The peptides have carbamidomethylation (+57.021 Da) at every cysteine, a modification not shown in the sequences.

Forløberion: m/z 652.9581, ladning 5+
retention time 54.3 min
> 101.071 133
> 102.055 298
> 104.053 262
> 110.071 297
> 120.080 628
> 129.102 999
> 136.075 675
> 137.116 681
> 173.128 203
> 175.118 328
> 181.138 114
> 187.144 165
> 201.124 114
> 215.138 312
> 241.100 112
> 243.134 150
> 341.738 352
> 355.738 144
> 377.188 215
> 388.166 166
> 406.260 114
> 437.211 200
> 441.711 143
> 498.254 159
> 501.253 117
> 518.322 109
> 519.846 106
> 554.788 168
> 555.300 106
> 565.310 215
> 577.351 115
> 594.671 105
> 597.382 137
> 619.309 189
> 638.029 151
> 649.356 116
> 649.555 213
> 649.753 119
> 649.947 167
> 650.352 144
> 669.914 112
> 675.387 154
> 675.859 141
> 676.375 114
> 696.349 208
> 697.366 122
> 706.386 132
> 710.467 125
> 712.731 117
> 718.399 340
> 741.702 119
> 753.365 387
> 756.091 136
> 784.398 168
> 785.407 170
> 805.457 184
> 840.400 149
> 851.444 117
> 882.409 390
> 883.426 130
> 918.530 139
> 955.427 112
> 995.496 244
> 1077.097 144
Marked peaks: y1 +R 175.12, y3 +FD 437.21, y4 +K 565.31, y5 +M 696.35, y6 +G 753.37, y6(2+) 377.19, y7 +E 882.41, y7(2+) 441.71, y8 +I 995.50, y8(2+) 498.25, y9(2+) +I 554.79, y10(2+) +E 619.31, y11(2+) +L 675.86, y19(3+) 741.70, y20(3+) +K 784.40, b6 597.38, b7 +I 710.47, b7(2+) 355.74, b8(2+) +T 406.26, b10(2+) +VK 519.85, b11(2+) +D 577.35, b13(2+) +GK 669.91, b15(3+) +TL 518.32, b17(3+) +ND 594.67, b19(3+) +EL 675.39, b20(2+) +E 1077.10, b20(3+) 718.40, b21(3+) +I 756.09, a2 129.10, precursor-18(5+) 649.36, precursor-17(5+) 649.56, int(TV-28) 173.13, int(IT-28) 187.14, int(TV) 201.12, int(IT) 215.14, int(EL) 243.13, imm(E) 102.06, imm(M) 104.05, imm(F) 120.08, precursor-17(5+)+i 649.75
Proposed sequence: VGRKGVITVKDGKTLNDELEIIEGMKFDR [very high, 99%]
PTMs: none; Formula: C142H242N40O45S; Precursor error: -1.8 ppm; Explained intensity: 65%; Bond coverage: 19 of 28; Protein match: 60 kDa heat shock protein, mitochondrial (HSPD1, P10809); Organism: Homo sapiens; Measured neutral mass: 3259.754 Da

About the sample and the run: Organism of origin: Homo sapiens. The study combines limited proteolysis with SILAC to find proteins whose conformation differs between the non-tumorigenic breast epithelial cell line MCF-10A and the breast cancer cell line MCF-7. Lysates from the two labelled cell lines were mixed and digested either with proteinase K then trypsin, or with trypsin alone. MCF-7 versus MCF-7 mixes served as a null control. Conditions of this sample: material: cell lysate; method: SILAC, Q Exactive; silac pair: MCF-10A vs MCF-7. enzyme=trypsin. The peptide ions were fragmented by HCD.